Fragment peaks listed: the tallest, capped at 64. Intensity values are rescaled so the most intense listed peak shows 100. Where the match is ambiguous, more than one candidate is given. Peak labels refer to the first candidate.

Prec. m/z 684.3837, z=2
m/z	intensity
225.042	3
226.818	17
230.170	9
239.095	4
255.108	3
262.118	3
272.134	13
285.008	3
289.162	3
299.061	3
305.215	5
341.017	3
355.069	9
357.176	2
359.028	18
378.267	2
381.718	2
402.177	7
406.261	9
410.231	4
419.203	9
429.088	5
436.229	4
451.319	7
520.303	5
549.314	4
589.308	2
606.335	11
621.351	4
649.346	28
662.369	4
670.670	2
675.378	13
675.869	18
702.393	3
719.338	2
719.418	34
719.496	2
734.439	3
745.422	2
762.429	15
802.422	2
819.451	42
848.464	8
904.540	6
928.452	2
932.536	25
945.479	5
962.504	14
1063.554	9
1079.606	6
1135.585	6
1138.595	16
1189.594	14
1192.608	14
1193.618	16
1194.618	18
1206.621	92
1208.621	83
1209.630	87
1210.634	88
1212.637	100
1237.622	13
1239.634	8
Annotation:
mz,ion
272.134,y2-NH3
289.162,y2
305.215,whole tag
357.176,internal NEL
378.267,a1
406.261,b1
419.203,y3-NH3
436.229,y3
520.303,b2
549.314,y4
589.308,y5-NH3
606.335,y5
621.351,a3
649.346,b3
675.378,prec-H2O++
675.869,prec-NH3++
702.393,y6-NH3
719.418,y6
734.439,a4
762.429,b4
802.422,b5-NH3
819.451,b5
848.464,y7
904.540,a6
932.536,b6
945.479,y8-NH3
962.504,y8
1079.606,b7
Top hit: (+304.21)-TNELGLFNR
Match confidence: 65%
Not ruled out: (+304.21)-TNELGIFNR, probability 35%
Observed mass: 1366.753 Da

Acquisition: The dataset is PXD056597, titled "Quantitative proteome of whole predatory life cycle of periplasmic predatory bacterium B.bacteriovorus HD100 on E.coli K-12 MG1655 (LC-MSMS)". The material is from Bdellovibrio bacteriovorus HD100. Conditions of this sample: strain: HD100 and K-12 MG1655; material: cell pellet; genotype: wild type; medium: Ca/HEPES buffer. The protease used was trypsin. The measurements were made on Orbitrap Fusion Lumos.